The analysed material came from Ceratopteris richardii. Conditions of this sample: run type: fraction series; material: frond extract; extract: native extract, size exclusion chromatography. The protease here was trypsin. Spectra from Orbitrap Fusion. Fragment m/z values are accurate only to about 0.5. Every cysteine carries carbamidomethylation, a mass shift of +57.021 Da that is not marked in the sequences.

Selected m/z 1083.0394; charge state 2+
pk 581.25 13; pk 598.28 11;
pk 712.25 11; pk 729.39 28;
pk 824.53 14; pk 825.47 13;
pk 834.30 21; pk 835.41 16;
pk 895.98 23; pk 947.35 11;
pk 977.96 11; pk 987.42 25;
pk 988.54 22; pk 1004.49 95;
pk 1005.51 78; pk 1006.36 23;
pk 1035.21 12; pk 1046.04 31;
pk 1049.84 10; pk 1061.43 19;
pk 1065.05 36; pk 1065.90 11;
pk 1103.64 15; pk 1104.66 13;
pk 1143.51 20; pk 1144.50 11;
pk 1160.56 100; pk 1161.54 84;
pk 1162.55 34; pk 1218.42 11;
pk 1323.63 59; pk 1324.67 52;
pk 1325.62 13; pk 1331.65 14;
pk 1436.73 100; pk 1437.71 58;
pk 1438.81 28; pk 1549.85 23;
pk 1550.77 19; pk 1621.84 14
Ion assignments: 581.25 (y11 2+); 598.28 (b7-H2O); 712.25 (b8-NH3); 729.39 (b8); 824.53 (b9-H2O); 834.30 (y7); 947.35 (y8 or y18 2+); 987.42 (y9-NH3 or b10-H2O); 1004.49 (y9); 1103.64 (y10); 1104.66 (y10 13C); 1143.51 (y11-NH3 or b12-H2O); 1160.56 (y11); 1323.63 (y12); 1324.67 (y12 13C); 1331.65 (b14); 1436.73 (y13); 1437.71 (y13 13C); 1549.85 (y14); 1550.77 (y14 13C)
Putative peptide: SQGGSQAILYGVGLSDEDLQK
Est. probability: 90%
Lower-ranked matches: none
Error: -0.3 ppm
Intensity explained: 58%
Cleavages seen: 7 of 20
From protein: dihydroxy-acid dehydratase (KP509_23G020100, A0A8T2RYC4)
Protein positions: 62-82
Stretches of unproven order: S1-A7, G13-L14, S15-K21